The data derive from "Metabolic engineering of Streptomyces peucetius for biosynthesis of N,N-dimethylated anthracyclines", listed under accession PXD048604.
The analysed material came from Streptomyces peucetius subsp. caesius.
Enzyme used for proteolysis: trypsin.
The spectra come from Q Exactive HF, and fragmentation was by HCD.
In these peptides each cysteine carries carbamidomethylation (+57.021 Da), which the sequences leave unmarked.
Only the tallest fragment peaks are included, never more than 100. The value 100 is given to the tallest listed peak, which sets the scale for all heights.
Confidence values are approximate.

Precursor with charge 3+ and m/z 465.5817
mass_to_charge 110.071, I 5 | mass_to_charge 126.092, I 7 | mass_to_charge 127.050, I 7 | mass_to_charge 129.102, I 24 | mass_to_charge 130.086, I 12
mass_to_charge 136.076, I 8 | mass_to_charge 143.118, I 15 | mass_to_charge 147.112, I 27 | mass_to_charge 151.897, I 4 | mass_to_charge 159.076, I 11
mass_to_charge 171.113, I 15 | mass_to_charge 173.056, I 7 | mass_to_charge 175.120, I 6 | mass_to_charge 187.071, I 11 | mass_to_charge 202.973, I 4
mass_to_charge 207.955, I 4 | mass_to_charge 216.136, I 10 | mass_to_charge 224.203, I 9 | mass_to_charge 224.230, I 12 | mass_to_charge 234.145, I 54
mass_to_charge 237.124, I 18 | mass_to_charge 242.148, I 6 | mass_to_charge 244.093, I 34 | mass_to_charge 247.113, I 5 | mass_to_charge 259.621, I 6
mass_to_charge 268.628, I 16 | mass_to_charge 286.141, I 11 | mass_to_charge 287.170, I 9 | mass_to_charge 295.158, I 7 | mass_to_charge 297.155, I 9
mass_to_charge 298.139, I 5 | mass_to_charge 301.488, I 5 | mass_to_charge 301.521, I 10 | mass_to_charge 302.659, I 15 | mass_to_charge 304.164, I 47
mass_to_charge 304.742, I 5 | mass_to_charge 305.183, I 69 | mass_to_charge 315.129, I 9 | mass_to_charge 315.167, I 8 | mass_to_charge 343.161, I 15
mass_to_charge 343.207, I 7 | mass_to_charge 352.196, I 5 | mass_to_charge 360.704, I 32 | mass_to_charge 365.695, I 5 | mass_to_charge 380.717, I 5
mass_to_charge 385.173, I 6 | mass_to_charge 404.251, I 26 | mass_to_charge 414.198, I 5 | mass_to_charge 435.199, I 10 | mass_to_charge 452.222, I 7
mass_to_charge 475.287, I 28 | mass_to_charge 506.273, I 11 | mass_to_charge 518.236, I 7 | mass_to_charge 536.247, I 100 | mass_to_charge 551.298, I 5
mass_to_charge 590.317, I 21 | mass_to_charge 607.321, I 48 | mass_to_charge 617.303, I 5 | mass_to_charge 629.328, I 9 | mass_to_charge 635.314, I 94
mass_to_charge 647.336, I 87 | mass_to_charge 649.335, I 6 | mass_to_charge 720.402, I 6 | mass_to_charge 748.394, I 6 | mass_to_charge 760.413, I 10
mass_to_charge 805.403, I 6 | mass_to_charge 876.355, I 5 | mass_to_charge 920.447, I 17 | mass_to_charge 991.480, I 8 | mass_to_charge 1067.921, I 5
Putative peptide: TYRDVLGDAVASK (confidence 99%)
PTMs: none | Calculated monoisotopic mass: 1393.7201 Da | Precursor mass error: +2.2 ppm | Matched intensity: 76% | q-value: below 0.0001 | Source protein: SalK (OGH68_14355, A0ABY6I6C0) | Residues: 110-122 | Measured neutral mass: 1393.723 Da | Order taken from the database: T1-D4
Peak labels: 129.102 [y1-H2O], 130.086 [y1-NH3], 136.076 [imm(Y)], 143.118 [int. LG-CO], 147.112 [y1], 159.076 [int. AS], 171.113 [int. LG], 173.056 [int. GD], 187.071 [int. DA], 216.136 [y2-H2O], 234.145 [y2], 237.124 [a2], 242.148 [int. AVA], 244.093 [int. GDA], 259.621 [b4-H2O++], 268.628 [b4++], 286.141 [int. LGD], 287.170 [y3-H2O], 305.183 [y3], 315.167 [y7-H2O++], 343.161 [int. GDAV], 365.695 [b6-H2O++], 380.717 [y8++], 404.251 [y4], 435.199 [int. YRD], 475.287 [y5], 518.236 [b4-H2O], 536.247 [b4], 590.317 [y6], 607.321 [a5], 617.303 [b5-H2O], 629.328 [y7-H2O], 635.314 [b5], 647.336 [y7], 720.402 [a6], 748.394 [b6], 760.413 [y8], 920.447 [b8], 991.480 [b9]